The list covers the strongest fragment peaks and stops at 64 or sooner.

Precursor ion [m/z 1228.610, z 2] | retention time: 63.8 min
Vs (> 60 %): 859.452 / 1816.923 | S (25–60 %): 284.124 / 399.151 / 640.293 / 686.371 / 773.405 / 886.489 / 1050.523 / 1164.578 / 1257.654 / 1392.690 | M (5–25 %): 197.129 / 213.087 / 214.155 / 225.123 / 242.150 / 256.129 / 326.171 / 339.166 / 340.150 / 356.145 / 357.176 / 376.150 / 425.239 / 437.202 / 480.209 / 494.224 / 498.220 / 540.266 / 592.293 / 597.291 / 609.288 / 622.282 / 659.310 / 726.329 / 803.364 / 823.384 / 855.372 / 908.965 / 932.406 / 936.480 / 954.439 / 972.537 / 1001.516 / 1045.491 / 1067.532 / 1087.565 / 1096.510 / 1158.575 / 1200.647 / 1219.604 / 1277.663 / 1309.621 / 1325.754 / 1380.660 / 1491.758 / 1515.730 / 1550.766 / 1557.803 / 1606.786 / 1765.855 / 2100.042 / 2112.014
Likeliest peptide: QIDPGEPLDVDIYDLSPEELAK (confidence 99%)
Modifications: none
Chemical formula: C109H170N24O40
Intensity explained: 60%
Bond coverage: 12 of 21
Source protein: Glutamine synthetase (glnA, P77961)
Position in protein: 389-410
Organism: Synechocystis sp.
Precursor neutral mass: 2455.205 Da
Termini: one end was not made by the enzyme
Order not shown by the fragments: Q1-I2, P4-E6, P7-L8, P17-K22
Marked peaks: int DP = 213.087, a2+ = 214.155, b2-NH3+ = 225.123, b2+ = 242.150, int PGE = 284.124, int IDP = 326.171, b3-H2O+ = 339.166, b3-NH3+ = 340.150, int PEE = 356.145, b3+ = 357.176, int DPGE = 399.151, int PLDV = 425.239, b4-NH3+ = 437.202, b5-NH3+ = 494.224, int PLDVD = 540.266, int PGEPLD = 609.288, b6-H2O+ = 622.282, b6+ = 640.293, y6+ = 686.371, y7+ = 773.405, y8+ = 886.489, y16++ = 908.965, y9+ = 1001.516, y19++ = 1050.523, y10+ = 1164.578, precursor-H2O++ = 1219.604, y11+ = 1277.663, y12+ = 1392.690, y13+ = 1491.758, y14+ = 1606.786, y16+ = 1816.923, y19+ = 2100.042

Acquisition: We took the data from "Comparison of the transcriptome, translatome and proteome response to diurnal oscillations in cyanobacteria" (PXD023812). Sample origin: Synechocystis sp. PCC 6803 substr. GT-I. Recorded for this sample: strain: PCC 6803 substrain GT-I; material: cells; medium: BG-11; setting: turbidostat photobioreactor, artificial day-night light regime, 7% CO2. The digest was prepared with trypsin. How were the spectra acquired? On Q Exactive HF, using HCD.